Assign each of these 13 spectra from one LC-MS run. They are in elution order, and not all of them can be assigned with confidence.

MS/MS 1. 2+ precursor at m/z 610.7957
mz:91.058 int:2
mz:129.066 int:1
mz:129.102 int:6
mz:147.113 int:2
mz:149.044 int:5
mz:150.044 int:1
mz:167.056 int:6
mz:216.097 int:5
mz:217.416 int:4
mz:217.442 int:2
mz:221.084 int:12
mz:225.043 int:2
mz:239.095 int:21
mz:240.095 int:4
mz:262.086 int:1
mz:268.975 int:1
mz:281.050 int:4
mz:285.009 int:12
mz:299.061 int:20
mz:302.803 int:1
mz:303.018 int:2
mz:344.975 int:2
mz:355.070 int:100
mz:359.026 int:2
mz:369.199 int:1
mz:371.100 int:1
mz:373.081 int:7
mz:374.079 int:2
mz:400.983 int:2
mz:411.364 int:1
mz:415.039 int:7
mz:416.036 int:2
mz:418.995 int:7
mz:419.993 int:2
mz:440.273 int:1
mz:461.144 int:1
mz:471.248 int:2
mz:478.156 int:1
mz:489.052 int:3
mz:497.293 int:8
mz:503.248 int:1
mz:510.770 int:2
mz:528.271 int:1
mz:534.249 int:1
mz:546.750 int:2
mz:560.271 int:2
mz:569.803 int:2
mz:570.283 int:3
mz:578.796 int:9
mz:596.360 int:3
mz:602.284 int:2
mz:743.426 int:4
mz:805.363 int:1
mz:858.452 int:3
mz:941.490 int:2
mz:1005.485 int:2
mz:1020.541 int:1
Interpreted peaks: 129.102: y1-H2O; 147.113: y1; 216.097: b2; 440.273: y3; 471.248: y8-CH4SO 2+; 478.156: b4; 497.293: y4; 503.248: y8 2+; 528.271: y9-CH4SO 2+; 560.271: y9 2+; 578.796: prec-CH4SO 2+; 596.360: y5; 602.284: prec-NH3 2+; 743.426: y6; 858.452: y7; 941.490: y8-CH4SO; 1005.485: y8
Putative IDs:
1) TNM[+15.9949]DFVGHRK (prob. 90%)
Observed mass: 1219.577 Da | Order not shown by the fragments: H8-R9

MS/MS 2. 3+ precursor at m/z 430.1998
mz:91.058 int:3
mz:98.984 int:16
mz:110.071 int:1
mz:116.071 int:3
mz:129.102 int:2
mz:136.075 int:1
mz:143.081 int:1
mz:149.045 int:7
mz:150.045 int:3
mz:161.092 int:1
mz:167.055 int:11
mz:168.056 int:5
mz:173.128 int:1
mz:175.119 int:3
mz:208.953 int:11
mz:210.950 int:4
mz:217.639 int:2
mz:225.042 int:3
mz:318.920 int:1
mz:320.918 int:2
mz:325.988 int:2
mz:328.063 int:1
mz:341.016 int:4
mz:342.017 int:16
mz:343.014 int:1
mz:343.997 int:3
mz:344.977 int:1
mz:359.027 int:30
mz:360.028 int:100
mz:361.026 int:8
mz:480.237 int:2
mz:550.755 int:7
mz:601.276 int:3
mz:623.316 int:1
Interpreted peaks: 110.071: Imm-H; 161.092: a2; 175.119: y1; 550.755: y8 2+; 601.276: y9 2+
Putative IDs:
1) STGWREHMER (prob. 90%)
Observed mass: 1287.578 Da | Order not shown by the fragments: G3-E9

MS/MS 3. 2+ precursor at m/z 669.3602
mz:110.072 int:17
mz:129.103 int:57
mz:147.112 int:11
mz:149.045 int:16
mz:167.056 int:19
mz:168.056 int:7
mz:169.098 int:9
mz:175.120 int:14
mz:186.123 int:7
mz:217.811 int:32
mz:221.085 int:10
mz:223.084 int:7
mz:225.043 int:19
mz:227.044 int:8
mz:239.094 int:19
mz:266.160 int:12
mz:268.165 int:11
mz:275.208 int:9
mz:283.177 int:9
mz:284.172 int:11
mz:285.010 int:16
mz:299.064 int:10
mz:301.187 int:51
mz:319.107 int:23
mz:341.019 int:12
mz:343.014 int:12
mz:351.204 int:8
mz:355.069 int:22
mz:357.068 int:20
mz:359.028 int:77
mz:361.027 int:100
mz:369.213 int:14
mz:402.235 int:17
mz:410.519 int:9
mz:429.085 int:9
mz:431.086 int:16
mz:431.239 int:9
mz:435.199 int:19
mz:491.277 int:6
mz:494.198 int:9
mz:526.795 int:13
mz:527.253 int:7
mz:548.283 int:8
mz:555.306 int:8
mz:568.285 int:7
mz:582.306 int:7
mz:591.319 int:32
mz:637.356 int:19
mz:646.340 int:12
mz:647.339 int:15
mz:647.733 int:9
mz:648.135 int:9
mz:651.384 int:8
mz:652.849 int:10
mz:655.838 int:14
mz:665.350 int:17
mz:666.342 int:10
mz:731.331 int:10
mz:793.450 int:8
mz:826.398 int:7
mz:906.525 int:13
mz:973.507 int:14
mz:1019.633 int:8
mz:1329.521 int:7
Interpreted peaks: 110.072: Imm-H; 129.103: y1-H2O; 147.112: y1; 266.160: y2-H2O; 284.172: y2; 319.107: b3; 431.239: y3; 637.356: prec-CH4SO 2+; 665.350: y5; 793.450: y6; 906.525: y7
Putative IDs:
1) NGM[+15.9949]ILKPHFHK (prob. 90%)
Observed mass: 1336.706 Da | Order not shown by the fragments: N1-M3, P7-H8

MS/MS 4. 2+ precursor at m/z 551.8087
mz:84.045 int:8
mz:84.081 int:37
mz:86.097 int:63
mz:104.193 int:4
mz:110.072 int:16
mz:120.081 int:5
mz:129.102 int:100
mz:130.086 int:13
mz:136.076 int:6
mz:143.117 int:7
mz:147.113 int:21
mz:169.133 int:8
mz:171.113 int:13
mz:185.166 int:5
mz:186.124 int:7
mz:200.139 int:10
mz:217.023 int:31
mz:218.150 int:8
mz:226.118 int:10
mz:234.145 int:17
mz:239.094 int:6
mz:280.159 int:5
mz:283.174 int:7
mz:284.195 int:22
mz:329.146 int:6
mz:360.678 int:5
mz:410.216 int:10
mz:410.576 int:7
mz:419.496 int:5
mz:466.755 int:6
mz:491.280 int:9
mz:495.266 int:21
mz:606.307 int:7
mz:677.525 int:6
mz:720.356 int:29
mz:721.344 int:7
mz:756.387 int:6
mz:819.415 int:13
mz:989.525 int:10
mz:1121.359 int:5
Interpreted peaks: 84.045: Imm-E-H2O; 84.081: Imm-K-NH3; 86.097: Imm-L/I; 129.102: y1-H2O; 130.086: y1-NH3; 143.117: a2; 147.113: y1; 171.113: b2; 234.145: y2; 284.195: b3; 329.146: int(VND); 360.678: y6 2+; 410.216: y7 2+; 466.755: y8 2+; 491.280: y4; 495.266: y9 2+; 606.307: y5; 720.356: y6; 819.415: y7; 989.525: y9
Putative IDs:
1) LGLVNDKESK (prob. 99%)
Observed mass: 1101.603 Da | Order not shown by the fragments: K7-E8

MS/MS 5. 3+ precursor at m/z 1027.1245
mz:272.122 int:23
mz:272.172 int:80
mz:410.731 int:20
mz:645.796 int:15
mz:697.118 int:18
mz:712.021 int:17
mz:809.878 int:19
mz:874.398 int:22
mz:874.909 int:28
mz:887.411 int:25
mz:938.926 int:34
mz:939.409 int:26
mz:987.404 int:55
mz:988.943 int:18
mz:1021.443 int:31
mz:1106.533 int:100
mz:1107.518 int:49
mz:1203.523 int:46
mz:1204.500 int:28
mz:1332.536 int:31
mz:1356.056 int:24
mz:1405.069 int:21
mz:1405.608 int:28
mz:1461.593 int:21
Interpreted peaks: 272.122: b3; 272.172: y2; 645.796: b13 2+; 809.878: b17 2+; 874.398: b18 2+; 887.411: y9; 938.926: b19 2+; 987.404: y21 2+; 1021.443: prec-NH3 3+; 1106.533: b11; 1203.523: y13; 1204.500: b26 2+; 1332.536: y14; 1461.593: y15
Putative IDs:
1) AEAVGEQARGHPSAGAEEEGGSDGSAAEAEPR (prob. 90%)
Observed mass: 3078.352 Da | Order not shown by the fragments: A1-A3, V4-H11, P12-S13, A14-E17, G20-D23, G24-A26, A27-E30, P31-R32

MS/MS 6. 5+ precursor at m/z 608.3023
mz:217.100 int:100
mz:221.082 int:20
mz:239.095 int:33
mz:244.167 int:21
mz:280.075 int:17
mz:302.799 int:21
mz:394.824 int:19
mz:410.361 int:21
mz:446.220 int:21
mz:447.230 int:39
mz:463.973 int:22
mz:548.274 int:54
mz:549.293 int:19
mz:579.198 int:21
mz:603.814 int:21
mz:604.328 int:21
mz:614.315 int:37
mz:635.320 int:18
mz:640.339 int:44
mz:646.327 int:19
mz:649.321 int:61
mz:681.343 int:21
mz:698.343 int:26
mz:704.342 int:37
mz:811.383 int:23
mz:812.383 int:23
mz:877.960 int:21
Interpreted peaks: 446.220: y8-H2O 2+; 447.230: y4; 548.274: y5; 649.321: y6; 681.343: b19 3+; 698.343: y13 2+; 811.383: y15 2+; 812.383: y7
Putative IDs:
1) GTTEPHSRGHLSRPEAQSLSPYTTSANR (prob. 90%)
Observed mass: 3036.475 Da | Order not shown by the fragments: G1-R13, P14-E15, A16-L19, S20-P21, S25-R28

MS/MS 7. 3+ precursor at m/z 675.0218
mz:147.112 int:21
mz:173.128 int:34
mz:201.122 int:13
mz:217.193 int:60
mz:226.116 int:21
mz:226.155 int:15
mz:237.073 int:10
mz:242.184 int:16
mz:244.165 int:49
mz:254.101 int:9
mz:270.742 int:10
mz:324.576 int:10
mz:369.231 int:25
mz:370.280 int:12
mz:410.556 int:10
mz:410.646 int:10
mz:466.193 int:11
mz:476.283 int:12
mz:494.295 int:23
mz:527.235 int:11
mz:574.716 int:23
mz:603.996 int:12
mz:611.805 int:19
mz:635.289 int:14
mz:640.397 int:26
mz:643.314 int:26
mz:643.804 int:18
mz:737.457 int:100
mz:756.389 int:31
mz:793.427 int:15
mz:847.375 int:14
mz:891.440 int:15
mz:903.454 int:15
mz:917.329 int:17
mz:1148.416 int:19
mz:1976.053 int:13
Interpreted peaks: 147.112: y1; 226.155: y2-H2O; 242.184: b2; 244.165: y2; 369.231: y7 2+; 370.280: b3; 494.295: int(PPVSL); 635.289: b11-NH3 2+; 640.397: y6; 643.804: b11 2+; 737.457: y7; 891.440: y16 2+
Putative IDs:
1) KLKPQENGM[+15.9949]EDPPVSLPK (prob. 90%)
Observed mass: 2022.044 Da | Order not shown by the fragments: K1-L2, P4-D11, P13-L16

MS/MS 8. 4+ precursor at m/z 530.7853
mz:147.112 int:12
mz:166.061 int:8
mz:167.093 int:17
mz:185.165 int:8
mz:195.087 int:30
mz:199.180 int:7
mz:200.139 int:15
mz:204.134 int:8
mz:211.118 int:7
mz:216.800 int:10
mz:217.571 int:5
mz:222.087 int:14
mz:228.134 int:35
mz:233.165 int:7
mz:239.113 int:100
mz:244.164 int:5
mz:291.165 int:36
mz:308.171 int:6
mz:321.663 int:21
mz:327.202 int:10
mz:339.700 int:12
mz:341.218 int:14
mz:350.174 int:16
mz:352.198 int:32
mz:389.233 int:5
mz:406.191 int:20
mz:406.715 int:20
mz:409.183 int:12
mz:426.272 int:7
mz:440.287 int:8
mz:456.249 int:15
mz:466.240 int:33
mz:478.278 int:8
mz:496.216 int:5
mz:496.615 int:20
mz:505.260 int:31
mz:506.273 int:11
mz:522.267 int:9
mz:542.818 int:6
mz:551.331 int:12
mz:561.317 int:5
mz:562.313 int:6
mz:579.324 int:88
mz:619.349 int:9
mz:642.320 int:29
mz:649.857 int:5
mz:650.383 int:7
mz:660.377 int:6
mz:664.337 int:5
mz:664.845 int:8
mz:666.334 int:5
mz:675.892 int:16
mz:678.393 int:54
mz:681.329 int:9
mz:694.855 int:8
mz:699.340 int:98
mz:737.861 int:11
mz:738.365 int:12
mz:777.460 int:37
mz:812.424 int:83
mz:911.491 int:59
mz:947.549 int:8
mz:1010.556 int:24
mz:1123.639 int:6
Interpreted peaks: 339.700: y5 2+; 678.393: y5; 681.329: b7-H2O; 699.340: b7; 812.424: b8; 911.491: b9; 1010.556: b10
Putative IDs:
1) DSSQAIPLVVESCIRFISR (prob. 30%)
Observed mass: 2119.112 Da

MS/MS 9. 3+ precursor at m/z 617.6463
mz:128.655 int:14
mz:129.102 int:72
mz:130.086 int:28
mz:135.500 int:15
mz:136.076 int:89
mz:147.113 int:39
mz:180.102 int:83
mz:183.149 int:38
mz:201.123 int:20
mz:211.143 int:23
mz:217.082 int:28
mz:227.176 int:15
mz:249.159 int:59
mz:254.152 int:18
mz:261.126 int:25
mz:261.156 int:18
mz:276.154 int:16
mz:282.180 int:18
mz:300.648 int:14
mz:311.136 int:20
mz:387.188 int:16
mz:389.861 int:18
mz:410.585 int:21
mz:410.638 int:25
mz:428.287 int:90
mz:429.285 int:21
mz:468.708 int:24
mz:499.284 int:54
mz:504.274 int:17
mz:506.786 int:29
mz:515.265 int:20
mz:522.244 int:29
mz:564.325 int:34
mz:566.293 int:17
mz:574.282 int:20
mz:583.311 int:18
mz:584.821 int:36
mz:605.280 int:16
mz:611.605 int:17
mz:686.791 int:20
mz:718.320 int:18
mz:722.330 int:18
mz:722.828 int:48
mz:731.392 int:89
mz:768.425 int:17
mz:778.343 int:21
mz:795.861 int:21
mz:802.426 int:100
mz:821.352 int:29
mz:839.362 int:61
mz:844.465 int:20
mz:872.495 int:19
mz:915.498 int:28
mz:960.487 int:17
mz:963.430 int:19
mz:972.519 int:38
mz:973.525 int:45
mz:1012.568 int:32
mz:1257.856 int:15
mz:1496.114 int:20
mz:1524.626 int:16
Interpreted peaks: 129.102: y1-H2O; 130.086: y1-NH3; 147.113: y1; 276.154: y2; 282.180: int(PLA); 387.188: y3-H2O; 468.708: b10 2+; 504.274: y4; 506.786: y10 2+; 522.244: b6; 605.280: b7-H2O; 731.392: y7; 802.426: y8; 821.352: b9-H2O; 839.362: b9; 915.498: y9; 1012.568: y10
Putative IDs:
1) GNHGGVTSEPLAGGLVEEK (prob. 90%)
Observed mass: 1849.917 Da | Order not shown by the fragments: G1-V6, T7-E9, G13-L15, V16-E17

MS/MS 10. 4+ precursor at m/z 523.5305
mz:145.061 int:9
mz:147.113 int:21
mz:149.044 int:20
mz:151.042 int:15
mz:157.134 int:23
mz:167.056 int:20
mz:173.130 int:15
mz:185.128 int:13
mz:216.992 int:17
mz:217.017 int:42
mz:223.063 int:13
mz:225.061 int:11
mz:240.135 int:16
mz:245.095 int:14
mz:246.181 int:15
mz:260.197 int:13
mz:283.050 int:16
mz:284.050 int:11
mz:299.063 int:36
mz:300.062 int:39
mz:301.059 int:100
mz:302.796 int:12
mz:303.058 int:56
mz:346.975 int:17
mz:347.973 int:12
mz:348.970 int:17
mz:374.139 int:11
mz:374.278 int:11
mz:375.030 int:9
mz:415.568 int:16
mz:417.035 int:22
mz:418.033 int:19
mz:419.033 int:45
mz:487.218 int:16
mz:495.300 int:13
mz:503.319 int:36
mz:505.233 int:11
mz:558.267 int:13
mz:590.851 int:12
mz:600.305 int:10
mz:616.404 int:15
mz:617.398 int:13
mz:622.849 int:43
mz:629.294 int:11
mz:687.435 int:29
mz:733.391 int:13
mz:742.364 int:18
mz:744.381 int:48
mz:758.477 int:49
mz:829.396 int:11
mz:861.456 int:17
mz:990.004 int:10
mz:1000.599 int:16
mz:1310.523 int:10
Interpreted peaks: 145.061: b2; 147.113: y1; 240.135: b3-H2O; 246.181: y2; 374.139: int(PM[+15.9949]E); 374.278: y3; 415.568: y11 3+; 487.218: int(PM[+15.9949]EL); 503.319: y4; 590.851: y11-CH4SO 2+; 616.404: y5; 622.849: y11 2+; 629.294: int(PM[+15.9949]ELAA); 687.435: y6; 742.364: b8-H2O; 758.477: y7; 829.396: b9-H2O; 1000.599: y9
Putative IDs:
1) GSLGKDTTSPM[+15.9949]ELAALEKVK (prob. 99%)
Observed mass: 2090.093 Da | Order not shown by the fragments: G1-S2, L3-S9, P10-M11, E12-L13

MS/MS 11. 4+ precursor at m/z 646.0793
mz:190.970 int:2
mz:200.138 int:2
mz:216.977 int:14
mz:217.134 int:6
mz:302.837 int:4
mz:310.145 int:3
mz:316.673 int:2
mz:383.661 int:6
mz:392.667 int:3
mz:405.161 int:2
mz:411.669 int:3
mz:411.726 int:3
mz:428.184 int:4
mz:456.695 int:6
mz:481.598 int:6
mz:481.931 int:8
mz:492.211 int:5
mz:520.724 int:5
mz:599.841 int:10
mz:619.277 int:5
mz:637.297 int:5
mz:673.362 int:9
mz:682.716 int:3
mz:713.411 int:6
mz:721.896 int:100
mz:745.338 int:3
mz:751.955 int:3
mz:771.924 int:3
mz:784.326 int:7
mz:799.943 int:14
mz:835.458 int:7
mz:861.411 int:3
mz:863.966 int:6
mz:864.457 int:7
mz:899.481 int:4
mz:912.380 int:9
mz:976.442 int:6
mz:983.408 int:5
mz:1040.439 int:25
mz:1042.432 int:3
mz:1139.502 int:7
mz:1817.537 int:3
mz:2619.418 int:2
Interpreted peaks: 310.145: b5-H2O 2+; 383.661: b6-H2O 2+; 392.667: b6 2+; 428.184: b7 2+; 456.695: b8 2+; 481.598: y14 3+; 481.931: y14 3+ isotope; 492.211: b9 2+; 520.724: b10 2+; 599.841: y12 2+; 619.277: b5-H2O; 637.297: b5; 673.362: y13 2+; 721.896: y14 2+; 784.326: b6; 799.943: y16 2+; 835.458: y17 2+; 863.966: y18 2+; 899.481: y19 2+; 912.380: b8; 976.442: b10-CH4SO; 983.408: b9; 1040.439: b10; 1139.502: b11
Putative IDs:
1) RSYETM[+15.9949]AGAGVPFSANGRPLASGIR (prob. 90%)
Observed mass: 2580.288 Da | Order not shown by the fragments: R1-T5, S14-R25

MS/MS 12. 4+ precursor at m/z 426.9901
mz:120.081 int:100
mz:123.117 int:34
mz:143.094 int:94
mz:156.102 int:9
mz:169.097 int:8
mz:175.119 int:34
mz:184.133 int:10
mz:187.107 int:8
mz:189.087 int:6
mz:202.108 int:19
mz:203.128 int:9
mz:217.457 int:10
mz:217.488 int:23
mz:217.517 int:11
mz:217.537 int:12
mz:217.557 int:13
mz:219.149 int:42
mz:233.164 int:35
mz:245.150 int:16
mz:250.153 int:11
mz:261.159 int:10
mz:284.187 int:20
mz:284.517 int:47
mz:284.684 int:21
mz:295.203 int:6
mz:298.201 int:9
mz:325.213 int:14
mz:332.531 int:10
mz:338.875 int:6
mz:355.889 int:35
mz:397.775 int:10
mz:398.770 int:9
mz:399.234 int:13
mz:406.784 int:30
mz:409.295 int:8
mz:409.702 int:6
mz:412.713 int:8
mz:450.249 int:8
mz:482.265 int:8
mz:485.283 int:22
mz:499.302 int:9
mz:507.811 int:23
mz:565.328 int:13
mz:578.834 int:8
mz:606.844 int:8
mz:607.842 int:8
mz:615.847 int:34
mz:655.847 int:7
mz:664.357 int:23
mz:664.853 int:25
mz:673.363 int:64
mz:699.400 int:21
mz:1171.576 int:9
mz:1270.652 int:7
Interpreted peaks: 120.081: Imm-F; 175.119: y1; 233.164: a2; 261.159: b2; 338.875: y8 3+; 406.784: y6 2+; 482.265: y12 3+; 499.302: y8-NH3 2+; 507.811: y8 2+; 565.328: y9 2+; 606.844: y10-H2O 2+; 615.847: y10 2+; 664.357: y11-H2O 2+; 664.853: y11-NH3 2+; 673.363: y11 2+
Putative IDs:
1) IFVDTDSDIRLVRR (prob. 99%)
Observed mass: 1703.931 Da | Order not shown by the fragments: I1-F2, S7-D8, I9-R13

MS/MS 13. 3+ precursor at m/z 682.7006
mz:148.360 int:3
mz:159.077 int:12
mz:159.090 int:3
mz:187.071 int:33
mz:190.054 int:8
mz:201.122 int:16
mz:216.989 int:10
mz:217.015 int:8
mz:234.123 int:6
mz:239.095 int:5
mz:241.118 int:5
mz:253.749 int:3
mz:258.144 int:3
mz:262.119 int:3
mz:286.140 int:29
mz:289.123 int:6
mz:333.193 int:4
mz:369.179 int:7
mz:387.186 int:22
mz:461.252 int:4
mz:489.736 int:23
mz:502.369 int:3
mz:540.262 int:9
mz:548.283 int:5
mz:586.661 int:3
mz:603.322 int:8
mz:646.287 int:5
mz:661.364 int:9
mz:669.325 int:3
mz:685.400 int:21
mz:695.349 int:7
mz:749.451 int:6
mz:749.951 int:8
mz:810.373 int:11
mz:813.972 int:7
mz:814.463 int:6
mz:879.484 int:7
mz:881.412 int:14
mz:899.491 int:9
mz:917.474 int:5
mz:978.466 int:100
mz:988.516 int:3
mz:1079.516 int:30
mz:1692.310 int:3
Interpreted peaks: 190.054: b1; 289.123: b2; 586.661: y15 3+; 685.400: y12 2+; 749.451: y13 2+; 749.951: y13 2+ isotope; 813.972: y14 2+; 879.484: y15 2+
Putative IDs:
1) [+42.0106]-M[+15.9949]VMEKPSPLLVGREFVR (prob. 90%)
Observed mass: 2045.080 Da | Order not shown by the fragments: P6-R17

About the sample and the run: Species of origin: Mus musculus. Sample details: strain: NRAS-mutated mouse melanoma cells; material: cultured melanoma cells; medium: HAM F-12 with 10% fetal bovine serum; extract: anti-ARAF immunoprecipitation, on-bead tryptic digest. The peptides come from proteins digested with trypsin. Mass spectrometer Q Exactive HF-X, fragmentation HCD.